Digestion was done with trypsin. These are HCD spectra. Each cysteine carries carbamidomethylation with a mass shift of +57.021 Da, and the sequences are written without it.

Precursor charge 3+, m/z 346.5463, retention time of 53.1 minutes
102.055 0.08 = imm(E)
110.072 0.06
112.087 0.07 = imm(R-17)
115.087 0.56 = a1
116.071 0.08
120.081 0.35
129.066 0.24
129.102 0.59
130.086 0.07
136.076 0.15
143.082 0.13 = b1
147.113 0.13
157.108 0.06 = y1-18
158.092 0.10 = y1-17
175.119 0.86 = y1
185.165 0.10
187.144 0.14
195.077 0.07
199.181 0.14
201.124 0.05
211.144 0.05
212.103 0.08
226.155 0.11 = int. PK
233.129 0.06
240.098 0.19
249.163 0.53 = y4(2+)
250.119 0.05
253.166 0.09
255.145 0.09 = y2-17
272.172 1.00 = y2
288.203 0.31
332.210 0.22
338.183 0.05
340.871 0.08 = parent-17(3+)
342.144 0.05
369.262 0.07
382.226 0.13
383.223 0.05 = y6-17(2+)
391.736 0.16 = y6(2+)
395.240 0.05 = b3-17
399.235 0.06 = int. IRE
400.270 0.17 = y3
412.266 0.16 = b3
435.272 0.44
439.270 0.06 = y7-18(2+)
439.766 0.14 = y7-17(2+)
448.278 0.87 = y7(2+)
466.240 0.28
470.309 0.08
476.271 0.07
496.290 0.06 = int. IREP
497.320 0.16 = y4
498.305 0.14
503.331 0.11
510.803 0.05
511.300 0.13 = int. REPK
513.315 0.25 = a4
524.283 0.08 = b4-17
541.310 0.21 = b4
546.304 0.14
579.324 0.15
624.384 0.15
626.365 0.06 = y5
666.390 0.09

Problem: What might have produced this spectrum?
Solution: (carb)-VIREPKPR
Est. probability: 99%

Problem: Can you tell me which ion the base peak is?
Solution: The peak at m/z 272.172 is the ion y2, which here means the last 2 residues (PR), charge 1+.

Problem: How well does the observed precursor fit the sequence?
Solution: By calculation the m/z is 346.5453, which means an error of +2.8 ppm.

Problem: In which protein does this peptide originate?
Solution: Fatty acid synthase (FASN, P49327), residues 701 to 708.

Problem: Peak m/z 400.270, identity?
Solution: Peak at m/z 400.270, assigned y3: the last 3 residues (KPR), charge 1+.